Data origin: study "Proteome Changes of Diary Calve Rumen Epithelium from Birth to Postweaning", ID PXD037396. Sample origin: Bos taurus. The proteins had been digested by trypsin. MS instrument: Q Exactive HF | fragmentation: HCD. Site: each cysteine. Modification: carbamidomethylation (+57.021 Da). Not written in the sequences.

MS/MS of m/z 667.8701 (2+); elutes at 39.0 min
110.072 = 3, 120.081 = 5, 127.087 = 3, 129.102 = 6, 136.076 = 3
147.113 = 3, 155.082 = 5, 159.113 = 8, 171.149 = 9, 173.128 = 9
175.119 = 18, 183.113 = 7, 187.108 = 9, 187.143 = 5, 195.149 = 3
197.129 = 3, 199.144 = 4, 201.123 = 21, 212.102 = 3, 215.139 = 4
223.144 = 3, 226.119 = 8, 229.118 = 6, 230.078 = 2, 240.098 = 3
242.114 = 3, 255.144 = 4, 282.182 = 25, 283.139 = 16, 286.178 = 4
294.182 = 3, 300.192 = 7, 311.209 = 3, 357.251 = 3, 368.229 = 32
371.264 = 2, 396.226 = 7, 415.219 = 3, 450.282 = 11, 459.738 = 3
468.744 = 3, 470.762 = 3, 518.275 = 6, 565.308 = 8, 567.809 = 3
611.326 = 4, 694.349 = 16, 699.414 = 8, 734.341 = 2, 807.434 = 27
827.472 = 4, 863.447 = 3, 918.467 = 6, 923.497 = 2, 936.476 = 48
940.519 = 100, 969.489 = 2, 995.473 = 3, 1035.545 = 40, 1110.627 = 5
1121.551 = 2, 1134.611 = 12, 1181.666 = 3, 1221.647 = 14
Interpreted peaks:
120.081	immonium F
159.113	internal-SV-CO
171.149	internal-VV-CO
173.128	a2
175.119	y1
183.113	b2-H2O
187.108	internal-SV
199.144	internal-VV
201.123	b2
229.118	internal-VE
282.182	b3-H2O
300.192	b3
415.219	internal-SVVE
450.282	y3
459.738	y7-H2O(2+)
468.744	y7(2+)
518.275	y8(2+)
565.308	y4
567.809	y9(2+)
611.326	y10(2+)
694.349	y5
807.434	y6
918.467	y7-H2O
936.476	y7
1035.545	y8
1134.611	y9
1221.647	y10
Sequence: ISVVELEDFKR (prob. 99%)
Chemical formula: C60H99N15O19 | Monoisotopic mass: 1333.7242 Da | Precursor mass error: +1.1 ppm | Bond coverage: 9 of 10 | Source protein: Asporin (ASPN, Q3ZBN5) | Residues: 243-253 | Stretches of unproven order: F9-K10